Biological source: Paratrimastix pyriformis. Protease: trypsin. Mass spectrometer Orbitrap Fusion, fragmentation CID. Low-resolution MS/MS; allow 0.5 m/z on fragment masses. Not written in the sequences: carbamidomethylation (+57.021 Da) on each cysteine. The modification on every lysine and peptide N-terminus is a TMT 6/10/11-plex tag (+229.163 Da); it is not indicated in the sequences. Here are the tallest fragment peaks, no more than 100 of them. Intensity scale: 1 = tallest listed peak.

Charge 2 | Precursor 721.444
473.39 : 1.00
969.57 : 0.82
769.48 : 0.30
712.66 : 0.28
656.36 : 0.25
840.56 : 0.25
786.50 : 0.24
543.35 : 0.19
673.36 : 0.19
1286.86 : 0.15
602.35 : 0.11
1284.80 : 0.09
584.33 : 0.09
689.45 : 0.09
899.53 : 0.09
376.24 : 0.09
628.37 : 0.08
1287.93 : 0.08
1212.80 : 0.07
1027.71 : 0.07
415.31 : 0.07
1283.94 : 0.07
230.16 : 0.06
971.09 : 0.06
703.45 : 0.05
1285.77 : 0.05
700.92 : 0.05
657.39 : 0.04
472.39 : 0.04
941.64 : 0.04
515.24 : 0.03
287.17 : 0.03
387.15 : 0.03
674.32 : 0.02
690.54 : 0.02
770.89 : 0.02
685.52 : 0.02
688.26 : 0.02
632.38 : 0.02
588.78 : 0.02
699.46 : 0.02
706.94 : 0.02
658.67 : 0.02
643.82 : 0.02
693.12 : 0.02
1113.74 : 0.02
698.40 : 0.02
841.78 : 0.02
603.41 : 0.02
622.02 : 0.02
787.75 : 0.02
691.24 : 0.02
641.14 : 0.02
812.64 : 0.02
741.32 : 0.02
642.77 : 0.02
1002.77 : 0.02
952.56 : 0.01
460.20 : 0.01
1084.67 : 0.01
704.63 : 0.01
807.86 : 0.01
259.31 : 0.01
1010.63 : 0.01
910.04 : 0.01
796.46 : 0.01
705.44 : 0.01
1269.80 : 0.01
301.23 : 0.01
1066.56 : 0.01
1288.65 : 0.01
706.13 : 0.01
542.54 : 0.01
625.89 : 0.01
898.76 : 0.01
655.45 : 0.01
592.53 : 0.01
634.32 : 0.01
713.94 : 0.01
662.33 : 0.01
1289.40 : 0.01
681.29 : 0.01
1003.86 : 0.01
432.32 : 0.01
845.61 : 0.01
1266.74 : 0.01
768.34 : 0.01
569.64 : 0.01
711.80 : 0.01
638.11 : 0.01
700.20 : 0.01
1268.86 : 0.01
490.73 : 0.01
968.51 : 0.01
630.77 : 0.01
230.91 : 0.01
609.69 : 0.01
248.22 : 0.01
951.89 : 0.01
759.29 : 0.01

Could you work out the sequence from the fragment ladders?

Precursor m/z 721.444 at 2+ works out to 1440.873 Da neutral mass.

y ions, from the C-terminus, starting at water plus a proton (19.018):
y1 376.24: +357.22 = K(+229.16)
y2 473.39: +97.15 = P
y3 602.35: +128.96 = E
y4 673.36: +71.01 = A
y5 786.50: +113.14 = L/I
y6 899.53: +113.03 = L/I
y7 1027.71: +128.18 = Q
From the last y ion to the whole peptide (MH+): 414.17 = maybe A + N, or G + Q, after taking off the terminal +229.16; order not shown

b series from the N-terminal end, starting value H+ (1.007):
b1 287.17: +286.16 = G with the terminal +229.16
b2 415.31: +128.14 = Q
b3 543.35: +128.04 = Q
b4 656.36: +113.01 = L/I
b5 769.48: +113.12 = L/I
b6 840.56: +71.08 = A
b7 969.57: +129.01 = E
Last b ion to whole peptide (MH+, less water): 454.30 = maybe K(+229.16) + P; order not shown

The peptide GQQILAEPK is the match, with a theoretical mass of 1440.871 Da. Caveat: nothing in these steps tells L from I.

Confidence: confident, 99%
Peak identities: 376.24: y1 +K | 473.39: y2 +P | 602.35: y3 +E | 673.36: y4 +A | 786.50: y5 +L | 899.53: y6 +I | 1027.71: y7 +Q | 287.17: b1 +G | 415.31: b2 +Q | 543.35: b3 +Q | 656.36: b4 +I | 769.48: b5 +L | 840.56: b6 +A | 969.57: b7 +E | 584.33: y3-H2O | 387.15: a2 | 515.24: a3 | 628.37: a4 | 941.64: a7 | 712.66: precursor-H2O^2+ | 603.41: y3 iso1 | 657.39: b4 iso1 | 674.32: y4 iso1